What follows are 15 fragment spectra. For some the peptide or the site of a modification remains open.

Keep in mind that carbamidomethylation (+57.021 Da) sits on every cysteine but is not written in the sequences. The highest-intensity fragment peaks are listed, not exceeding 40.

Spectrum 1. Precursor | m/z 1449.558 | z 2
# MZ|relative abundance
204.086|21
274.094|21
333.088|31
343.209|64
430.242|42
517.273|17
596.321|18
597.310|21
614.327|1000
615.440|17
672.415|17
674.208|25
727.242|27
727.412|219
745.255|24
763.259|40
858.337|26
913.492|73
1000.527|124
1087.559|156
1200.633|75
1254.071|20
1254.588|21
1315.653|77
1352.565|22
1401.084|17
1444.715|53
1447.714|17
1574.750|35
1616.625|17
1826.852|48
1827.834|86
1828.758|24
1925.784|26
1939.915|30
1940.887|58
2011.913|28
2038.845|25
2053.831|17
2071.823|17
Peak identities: 343.209 [y_3+], 430.242 [y_4+], 517.273 [y_5+], 614.327 [y_6+], 727.412 [y_7+], 913.492 [y_8+], 1000.527 [y_9+], 1087.559 [y_10+], 1200.633 [y_11+], 1315.653 [y_12+], 1444.715 [y_13+], 763.259 [b_7+], 596.321 [y_6-H2O+], 674.208 [b_6-H2O+], 745.255 [b_7-H2O+], 858.337 [b_8-H2O+], 333.088 [internal CGD]
Top candidate: EECGDTALS(ph)S(ph)DEEDLSSWLPSSPAR
Confidence in the match: very likely
Also possible: EECGDT(ph)ALSS(ph)DEEDLSSWLPSSPAR - long shot
Positional isomers that this scan does not fully resolve.

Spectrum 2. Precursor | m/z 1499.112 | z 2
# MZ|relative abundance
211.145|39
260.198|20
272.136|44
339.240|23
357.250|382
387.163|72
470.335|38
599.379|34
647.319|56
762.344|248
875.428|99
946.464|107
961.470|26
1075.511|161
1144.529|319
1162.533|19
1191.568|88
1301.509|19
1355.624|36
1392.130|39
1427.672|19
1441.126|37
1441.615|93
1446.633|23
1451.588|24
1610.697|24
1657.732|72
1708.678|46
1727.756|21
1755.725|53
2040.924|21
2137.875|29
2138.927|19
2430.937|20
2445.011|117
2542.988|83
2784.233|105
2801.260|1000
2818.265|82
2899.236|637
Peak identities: 260.198 [y_2+], 357.250 [y_3+], 470.335 [y_4+], 599.379 [y_5+], 961.470 [y_8+], 1191.568 [y_10+], 1755.725 [y_15+], 272.136 [b_2+], 387.163 [b_3+], 647.319 [b_5+], 762.344 [b_6+], 875.428 [b_7+], 946.464 [b_8+], 1075.511 [b_9+], 339.240 [y_3-H2O+], 1446.633 [y_13-H3PO4+], 1657.732 [y_15-H3PO4+], 1144.529 [b_10-H3PO4+], 1355.624 [b_12-H3PO4+], 1708.678 [b_15-H3PO4+], 2542.988 [b_22-H3PO4+], 211.145 [internal IP]
Top candidate: RDDFLDLAES(ph)PNAS(ph)DTECSDEIPLK
Confidence in the match: near certain

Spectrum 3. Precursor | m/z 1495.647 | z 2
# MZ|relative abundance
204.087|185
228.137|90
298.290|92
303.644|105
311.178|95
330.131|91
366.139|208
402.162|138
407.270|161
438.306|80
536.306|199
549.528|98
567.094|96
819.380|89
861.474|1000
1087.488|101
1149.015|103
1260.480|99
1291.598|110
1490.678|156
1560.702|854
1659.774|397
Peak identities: 407.270 [y_3+], 536.306 [y_4+], 861.474 [y_7+], 1291.598 [y_11+], 228.137 [b_2+], 1560.702 [y_14-H3PO4+], 1659.774 [y_15-H3PO4+], 402.162 [internal TAND]
Top candidate: NLTANDPSQEYVAS(ph)EGEEDPEVEFLK
Confidence in the match: very likely

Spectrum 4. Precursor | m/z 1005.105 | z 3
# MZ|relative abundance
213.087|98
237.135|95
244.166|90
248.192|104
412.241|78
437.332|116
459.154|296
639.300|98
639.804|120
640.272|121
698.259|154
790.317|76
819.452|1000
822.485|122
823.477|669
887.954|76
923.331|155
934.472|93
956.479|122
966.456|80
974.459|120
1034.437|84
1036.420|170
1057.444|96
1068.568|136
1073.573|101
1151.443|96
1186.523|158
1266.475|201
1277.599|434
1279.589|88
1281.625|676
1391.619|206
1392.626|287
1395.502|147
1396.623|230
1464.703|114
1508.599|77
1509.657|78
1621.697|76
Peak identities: 244.166 [y_2+], 819.452 [y_7+], 934.472 [y_8+], 1277.599 [y_11+], 639.300 [y_11++], 1392.626 [y_12+], 923.331 [b_8+], 1036.420 [b_9+], 1151.443 [b_10+], 1266.475 [b_11+], 1395.502 [b_12+], 698.259 [b_12++], 1508.599 [b_13+], 1621.697 [b_14+], 213.087 [internal DP], 459.154 [internal DPDM], 639.804 [y_11++ M+1]
Top candidate: VGHM(ox)S(ph)SVELDDELLDPDMDPPHPFPK
Confidence in the match: toss-up
Also possible: VGHM(ox)SS(ph)VELDDELLDPDMDPPHPFPK - toss-up
Positional isomers that this scan does not fully resolve.

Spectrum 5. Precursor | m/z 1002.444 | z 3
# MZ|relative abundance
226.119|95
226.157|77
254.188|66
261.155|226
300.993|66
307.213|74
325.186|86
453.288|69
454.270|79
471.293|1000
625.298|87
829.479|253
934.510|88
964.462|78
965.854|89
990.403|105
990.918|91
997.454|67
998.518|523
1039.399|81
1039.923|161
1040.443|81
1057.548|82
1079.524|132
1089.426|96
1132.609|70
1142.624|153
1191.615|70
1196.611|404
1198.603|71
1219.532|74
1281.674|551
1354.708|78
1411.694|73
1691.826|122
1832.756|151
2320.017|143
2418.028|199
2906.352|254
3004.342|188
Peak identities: 261.155 [y_2+], 471.293 [y_4+], 829.479 [y_8+], 226.157 [b_2+], 1079.524 [b_9+], 965.854 [b_16++], 1039.399 [b_17++], 454.270 [y_4-NH3+], 307.213 [b_3-H2O+], 1832.756 [b_16-H3PO4+], 990.403 [b_17-H3PO4++], 1039.923 [b_18-H3PO4++], 325.186 [internal PLN]
Top candidate: KPVNYSQFDHS(ph)DSDDDFVSATVPLNK
Confidence in the match: toss-up
Also possible: KPVNYSQFDHSDS(ph)DDDFVSATVPLNK - toss-up
Positional isomers that this scan does not fully resolve.

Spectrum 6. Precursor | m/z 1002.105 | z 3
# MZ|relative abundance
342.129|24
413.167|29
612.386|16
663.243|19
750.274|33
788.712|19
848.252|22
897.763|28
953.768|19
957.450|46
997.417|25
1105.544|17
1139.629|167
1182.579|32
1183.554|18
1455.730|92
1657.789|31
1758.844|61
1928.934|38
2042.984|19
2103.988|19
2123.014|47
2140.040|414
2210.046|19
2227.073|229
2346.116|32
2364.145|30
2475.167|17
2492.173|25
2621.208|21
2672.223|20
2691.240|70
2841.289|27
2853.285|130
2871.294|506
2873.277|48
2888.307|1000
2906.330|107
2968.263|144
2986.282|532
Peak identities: 612.386 [y_5+], 1139.629 [y_10+], 1455.730 [y_13+], 1657.789 [y_15+], 1758.844 [y_16+], 1928.934 [y_18+], 2042.984 [y_19+], 2140.040 [y_20+], 2227.073 [y_21+], 2364.145 [y_22+], 1182.579 [y_22++], 2123.014 [y_20-NH3+], 2210.046 [y_21-NH3+], 2346.116 [y_22-H2O+], 2475.167 [y_23-H2O+], 2691.240 [y_25-H2O+], 848.252 [b_7-NH3+]
Top candidate: QS(ph)SEEHSPNGLTSDNSDGQGERPLNLR
Confidence in the match: toss-up
Also possible: QSS(ph)EEHSPNGLTSDNSDGQGERPLNLR - toss-up
Positional isomers that this scan does not fully resolve.

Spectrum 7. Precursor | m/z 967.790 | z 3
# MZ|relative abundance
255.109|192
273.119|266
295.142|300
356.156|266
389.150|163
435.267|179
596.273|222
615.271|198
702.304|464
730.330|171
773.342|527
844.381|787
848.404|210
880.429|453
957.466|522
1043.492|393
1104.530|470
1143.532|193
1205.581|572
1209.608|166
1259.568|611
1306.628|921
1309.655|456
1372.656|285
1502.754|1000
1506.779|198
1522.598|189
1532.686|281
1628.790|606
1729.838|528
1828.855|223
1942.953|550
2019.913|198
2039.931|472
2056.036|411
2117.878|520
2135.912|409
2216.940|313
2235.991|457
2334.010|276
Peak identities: 615.271 [y_5+], 702.304 [y_6+], 773.342 [y_7+], 844.381 [y_8+], 957.466 [y_9+], 1104.530 [y_10+], 1205.581 [y_11+], 1306.628 [y_12+], 1502.754 [y_14+], 273.119 [b_3+], 1628.790 [y_16-H3PO4+], 1729.838 [y_17-H3PO4+], 1942.953 [y_19-H3PO4+], 2056.036 [y_20-H3PO4+], 1309.655 [y_26-H3PO4++], 255.109 [b_3-H2O+], 356.156 [b_4-H2O+], 730.330 [b_8-H2O+]
Top candidate: NASTSTSVINVTGS(ph)PVTTFLAASTHDDK
Confidence in the match: near certain

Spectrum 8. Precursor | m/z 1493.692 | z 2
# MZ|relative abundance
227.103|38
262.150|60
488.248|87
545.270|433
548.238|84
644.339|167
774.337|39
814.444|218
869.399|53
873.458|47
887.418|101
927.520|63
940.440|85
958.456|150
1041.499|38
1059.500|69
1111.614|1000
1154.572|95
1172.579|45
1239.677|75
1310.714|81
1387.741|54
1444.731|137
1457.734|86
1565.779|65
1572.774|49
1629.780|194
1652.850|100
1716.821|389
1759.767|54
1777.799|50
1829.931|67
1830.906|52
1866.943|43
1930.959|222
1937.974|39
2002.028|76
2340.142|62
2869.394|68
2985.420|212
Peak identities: 262.150 [y_2+], 488.248 [y_4+], 545.270 [y_5+], 644.339 [y_6+], 814.444 [y_8+], 927.520 [y_9+], 1111.614 [y_11+], 1239.677 [y_12+], 1310.714 [y_13+], 1457.734 [y_14+], 1572.774 [y_15+], 1629.780 [y_16+], 1716.821 [y_17+], 1829.931 [y_18+], 1930.959 [y_19+], 2002.028 [y_20+], 548.238 [b_5-H3PO4+], 774.337 [b_7-H3PO4+], 887.418 [b_8-H3PO4+], 958.456 [b_9-H3PO4+], 1059.500 [b_10-H3PO4+], 1172.579 [b_11-H3PO4+], 1777.799 [b_17-H3PO4+], 1444.731 [prec-H3PO4++], 227.103 [internal EP]
Top candidate: S(ph)YVSEPELATLSGDM(ox)AQPSLGLVGPESR
Confidence in the match: toss-up
Also possible: SYVS(ph)EPELATLSGDM(ox)AQPSLGLVGPESR - toss-up
Positional isomers that this scan does not fully resolve.

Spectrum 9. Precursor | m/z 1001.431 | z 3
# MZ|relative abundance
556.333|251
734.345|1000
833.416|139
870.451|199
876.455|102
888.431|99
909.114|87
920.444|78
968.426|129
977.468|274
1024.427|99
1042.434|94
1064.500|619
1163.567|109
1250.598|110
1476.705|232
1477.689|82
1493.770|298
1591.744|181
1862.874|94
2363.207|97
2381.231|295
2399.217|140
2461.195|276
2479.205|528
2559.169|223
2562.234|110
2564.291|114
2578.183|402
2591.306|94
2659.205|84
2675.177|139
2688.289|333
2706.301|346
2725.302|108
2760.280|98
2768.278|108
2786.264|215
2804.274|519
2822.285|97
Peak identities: 734.345 [y_8+], 833.416 [y_9+], 920.444 [y_10+], 977.468 [y_11+], 1064.500 [y_12+], 1163.567 [y_13+], 1250.598 [y_14+], 1476.705 [y_16+], 1862.874 [y_20+], 1042.434 [b_10-H3PO4+]
Top candidate: EDKS(ph)PSEESAPTTSPESVSGSVPSSGSSGR
Confidence in the match: toss-up
Also possible: EDKSPS(ph)EESAPTTSPESVSGSVPSSGSSGR - long shot; EDKSPSEES(ph)APTTSPESVSGSVPSSGSSGR - long shot
Positional isomers that this scan does not fully resolve.

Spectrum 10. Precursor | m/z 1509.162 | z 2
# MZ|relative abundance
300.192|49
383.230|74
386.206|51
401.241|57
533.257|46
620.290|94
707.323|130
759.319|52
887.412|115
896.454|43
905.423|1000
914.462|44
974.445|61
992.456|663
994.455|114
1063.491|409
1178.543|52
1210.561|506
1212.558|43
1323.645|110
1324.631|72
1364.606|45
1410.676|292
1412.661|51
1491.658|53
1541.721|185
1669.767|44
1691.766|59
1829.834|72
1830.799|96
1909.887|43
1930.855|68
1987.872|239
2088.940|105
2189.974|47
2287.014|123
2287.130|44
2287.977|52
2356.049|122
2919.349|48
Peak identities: 533.257 [y_4+], 620.290 [y_5+], 707.323 [y_6+], 905.423 [y_8+], 992.456 [y_9+], 1063.491 [y_10+], 1210.561 [y_11+], 1323.645 [y_12+], 1410.676 [y_13+], 1541.721 [y_14+], 1669.767 [y_15+], 1930.855 [y_17+], 1987.872 [y_18+], 2088.940 [y_19+], 2189.974 [y_20+], 2287.014 [y_21+], 300.192 [b_3+], 401.241 [b_4+], 386.206 [y_3-H2O+], 887.412 [y_8-H2O+], 974.445 [y_9-H2O+], 2356.049 [y_22-H3PO4+], 383.230 [b_4-H2O+]
Top candidate: SVITYS(ph)PTTGTCQMSLFASPTSSEEQK
Confidence in the match: near certain

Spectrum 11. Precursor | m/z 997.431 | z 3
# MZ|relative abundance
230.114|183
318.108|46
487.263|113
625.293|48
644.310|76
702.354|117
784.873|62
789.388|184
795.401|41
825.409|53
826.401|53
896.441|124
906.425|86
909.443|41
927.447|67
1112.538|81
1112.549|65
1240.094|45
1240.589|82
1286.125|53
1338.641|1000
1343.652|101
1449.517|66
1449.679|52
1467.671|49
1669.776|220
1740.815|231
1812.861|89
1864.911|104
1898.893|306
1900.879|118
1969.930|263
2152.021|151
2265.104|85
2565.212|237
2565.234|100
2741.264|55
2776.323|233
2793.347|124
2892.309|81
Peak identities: 487.263 [y_4+], 702.354 [y_7+], 789.388 [y_8+], 1112.549 [y_11+], 1338.641 [y_13+], 1467.671 [y_14+], 784.873 [y_15++], 1669.776 [y_16+], 1740.815 [y_17+], 906.425 [y_18++], 1898.893 [y_19+], 1969.930 [y_20+], 230.114 [b_2+], 1449.679 [y_14-H2O+], 826.401 [y_16-H2O++], 2152.021 [y_22-H3PO4+], 2265.104 [y_23-H3PO4+]
Top candidate: TQS(ph)GSSLS(ph)LASAATTEPESVHSGGTPSQR
Confidence in the match: long shot
Also possible: TQSGS(ph)SLS(ph)LASAATTEPESVHSGGTPSQR - long shot; TQS(ph)GSS(ph)LSLASAATTEPESVHSGGTPSQR - long shot; TQSGSS(ph)LS(ph)LASAATTEPESVHSGGTPSQR - long shot
Positional isomers that this scan does not fully resolve.

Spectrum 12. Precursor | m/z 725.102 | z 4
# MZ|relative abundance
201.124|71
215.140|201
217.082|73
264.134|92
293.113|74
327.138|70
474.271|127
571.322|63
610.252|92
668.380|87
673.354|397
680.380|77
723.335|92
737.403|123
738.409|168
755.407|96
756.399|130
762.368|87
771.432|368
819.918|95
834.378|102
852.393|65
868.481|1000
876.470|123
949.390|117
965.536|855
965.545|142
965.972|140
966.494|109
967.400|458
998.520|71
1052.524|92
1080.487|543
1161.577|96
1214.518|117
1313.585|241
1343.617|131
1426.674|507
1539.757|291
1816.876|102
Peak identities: 673.354 [y_6+], 1214.518 [b_11+], 1313.585 [b_12+], 1426.674 [b_13+], 1539.757 [b_14+], 819.918 [b_15++], 965.972 [b_17++], 998.520 [y_9-H3PO4+], 1161.577 [y_10-H3PO4+]
Top candidate: KKPEDSPSDDDVLIVYELT(ph)PTAEQK
Confidence in the match: very likely

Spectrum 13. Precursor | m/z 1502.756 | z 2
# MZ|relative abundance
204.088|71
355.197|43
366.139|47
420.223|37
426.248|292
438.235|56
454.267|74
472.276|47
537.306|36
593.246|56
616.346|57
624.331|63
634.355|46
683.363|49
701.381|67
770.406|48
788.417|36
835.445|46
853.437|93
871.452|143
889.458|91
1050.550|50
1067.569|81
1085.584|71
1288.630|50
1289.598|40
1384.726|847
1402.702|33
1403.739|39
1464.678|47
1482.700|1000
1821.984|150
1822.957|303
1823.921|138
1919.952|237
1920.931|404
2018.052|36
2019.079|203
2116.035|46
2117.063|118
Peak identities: 426.248 [y_4+], 593.246 [y_5+], 1482.700 [y_13+], 1919.952 [y_18+], 2116.035 [y_20+], 472.276 [b_5+], 701.381 [b_7+], 788.417 [b_8+], 889.458 [b_9+], 1085.584 [b_11+], 1384.726 [y_13-H3PO4+], 1464.678 [y_13-H2O+], 2018.052 [y_20-H3PO4+], 355.197 [b_4-H2O+], 454.267 [b_5-H2O+], 683.363 [b_7-H2O+], 770.406 [b_8-H2O+], 871.452 [b_9-H2O+], 1067.569 [b_11-H2O+], 438.235 [internal PGPSV]
Top candidate: AVTTVTQSTPVPGPSVPPPEELQVS(ph)PGPR
Confidence in the match: very likely

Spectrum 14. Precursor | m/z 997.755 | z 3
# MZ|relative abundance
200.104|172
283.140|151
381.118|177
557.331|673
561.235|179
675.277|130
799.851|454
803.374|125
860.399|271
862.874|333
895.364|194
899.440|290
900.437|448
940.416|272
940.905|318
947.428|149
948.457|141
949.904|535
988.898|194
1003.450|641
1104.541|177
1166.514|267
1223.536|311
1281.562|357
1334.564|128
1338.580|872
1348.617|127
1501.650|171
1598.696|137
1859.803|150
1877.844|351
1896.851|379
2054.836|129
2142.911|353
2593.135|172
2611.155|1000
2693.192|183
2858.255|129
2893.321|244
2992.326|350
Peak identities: 557.331 [y_5+], 1104.541 [y_10+], 1348.617 [y_12+], 2142.911 [y_19+], 2611.155 [y_23+], 200.104 [b_2+], 381.118 [b_3+], 2593.135 [y_23-H2O+], 283.140 [b_3-H3PO4+], 1338.580 [b_24-H3PO4++]
Top candidate: AQT(ph)PENKPGHMEQDEDSCTAQPELAK
Confidence in the match: very likely

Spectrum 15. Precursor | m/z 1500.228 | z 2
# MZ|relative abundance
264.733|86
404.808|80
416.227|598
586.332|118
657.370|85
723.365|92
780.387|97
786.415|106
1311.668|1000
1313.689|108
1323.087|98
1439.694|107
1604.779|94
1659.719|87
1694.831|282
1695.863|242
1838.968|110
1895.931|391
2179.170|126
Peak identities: 416.227 [y_4+], 586.332 [y_6+], 657.370 [y_7+], 786.415 [y_8+], 1311.668 [y_14+], 1895.931 [y_21+], 723.365 [b_8-H3PO4+], 780.387 [b_9-H3PO4+]
Top candidate: VEGGS(ph)PTLGLLGGSPSAQPGTGNVEAGIPSGR
Confidence in the match: likely
Also possible: VEGGSPT(ph)LGLLGGSPSAQPGTGNVEAGIPSGR - long shot
Positional isomers that this scan does not fully resolve.

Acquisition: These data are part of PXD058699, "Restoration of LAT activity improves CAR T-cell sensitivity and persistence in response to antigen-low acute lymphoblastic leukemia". The sample material stems from Homo sapiens. The protease used was trypsin. MS/MS acquired on Q Exactive HF-X. Where isotope peaks gave a fragment's charge, it was converted to its singly charged m/z.